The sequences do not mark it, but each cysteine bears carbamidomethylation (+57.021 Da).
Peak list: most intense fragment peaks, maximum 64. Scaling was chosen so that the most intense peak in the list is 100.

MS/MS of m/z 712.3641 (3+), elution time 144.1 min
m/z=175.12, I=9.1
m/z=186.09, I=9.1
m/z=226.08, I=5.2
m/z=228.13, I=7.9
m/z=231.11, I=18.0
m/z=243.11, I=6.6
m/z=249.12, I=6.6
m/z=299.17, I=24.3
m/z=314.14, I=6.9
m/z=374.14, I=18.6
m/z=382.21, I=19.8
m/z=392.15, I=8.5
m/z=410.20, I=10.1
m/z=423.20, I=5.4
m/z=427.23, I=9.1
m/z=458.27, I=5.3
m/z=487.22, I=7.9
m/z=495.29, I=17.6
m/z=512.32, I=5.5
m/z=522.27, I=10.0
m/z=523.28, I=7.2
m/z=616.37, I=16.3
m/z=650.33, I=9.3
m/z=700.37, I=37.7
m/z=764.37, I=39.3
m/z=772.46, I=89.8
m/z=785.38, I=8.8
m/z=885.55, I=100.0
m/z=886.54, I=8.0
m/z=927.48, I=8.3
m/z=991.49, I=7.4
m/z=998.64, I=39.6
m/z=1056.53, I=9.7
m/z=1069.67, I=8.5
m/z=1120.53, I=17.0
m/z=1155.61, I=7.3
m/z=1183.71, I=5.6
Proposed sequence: EFDLLNALVENINQVM[+15.9949]TR
Certainty: highly likely
Modified residues: oxidation on M16
Cleavages seen: 8 of 17
Stretches of unproven order: E1-D3, L4-V9, N11-I12, M16-T17
Fragment matches: 175.12: y1, 249.12: a2, 299.17: internal LNA, 374.14: b3-H2O, 392.15: b3, 423.20: y3, 458.27: y4-CH4SO, 487.22: b4-H2O, 522.27: y4, 650.33: y5, 700.37: y6-CH4SO, 764.37: y6, 785.38: b7-H2O, 991.49: y8, 1056.53: y9-CH4SO, 1120.53: y9, 1155.61: y10-CH4SO
Probable co-eluting peptide: LGANAILGVSIAVAR [z=2] - 616.37: y6, 772.46: y8, 885.55: y9, 1069.67: y11, 1183.71: y12

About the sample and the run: The sample derives from Streptococcus mutans serotype C. The sample: material: cytoplasmic membrane; medium: Terleckyj defined medium; genotype: sfp deletion. Digestion was done with trypsin. Source instrument: Q Exactive HF.